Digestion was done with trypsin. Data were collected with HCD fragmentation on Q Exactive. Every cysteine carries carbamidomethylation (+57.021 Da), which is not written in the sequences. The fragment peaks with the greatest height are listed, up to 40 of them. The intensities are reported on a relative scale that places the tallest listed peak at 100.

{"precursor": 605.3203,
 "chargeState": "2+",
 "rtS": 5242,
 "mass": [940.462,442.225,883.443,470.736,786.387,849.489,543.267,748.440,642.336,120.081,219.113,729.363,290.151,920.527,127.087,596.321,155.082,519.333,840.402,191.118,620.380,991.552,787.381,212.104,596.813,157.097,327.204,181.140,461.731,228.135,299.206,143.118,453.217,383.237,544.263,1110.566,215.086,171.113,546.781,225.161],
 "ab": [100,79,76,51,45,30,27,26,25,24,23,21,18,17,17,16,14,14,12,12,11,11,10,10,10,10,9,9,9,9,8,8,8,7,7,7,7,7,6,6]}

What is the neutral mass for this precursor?
1208.626 Da, calculated as (m/z − 1.00728) × 2.

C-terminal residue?
Arginine (R)

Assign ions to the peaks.
181.14 (y1); 383.24 (y3); 543.27 (y4); 642.34 (y5); 729.36 (y6); 786.39 (y7); 883.44 (y8); 442.23 (y8^2+); 940.46 (y9); 470.74 (y9^2+); 1110.57 (y11); 157.10 (b2); 327.20 (b4); 461.73 (y9-H2O^2+); 546.78 (y11-H2O^2+); 596.32 (p-H2O^2+); 596.81 (p-NH3^2+); 127.09 (internal-GP-CO); 143.12 (internal-GI-CO); 155.08 (internal-GP); 171.11 (internal-GI); 212.10 (internal-GPG); 228.14 (internal-GIG)

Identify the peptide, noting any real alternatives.
VGIGPGSVCTTR(+6) - firm, 99%

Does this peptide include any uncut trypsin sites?
No, none.

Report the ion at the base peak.
m/z 940.462 corresponds to y9, i.e. the last 9 residues (GPGSVCTTR), charge 1+.

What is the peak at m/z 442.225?
The peak at m/z 442.225 is the ion y8^2+, which here means the last 8 residues (PGSVCTTR), charge 2+.

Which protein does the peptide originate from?
GMP reductase 2 (GMPR2, Q9P2T1), residues 178 to 189.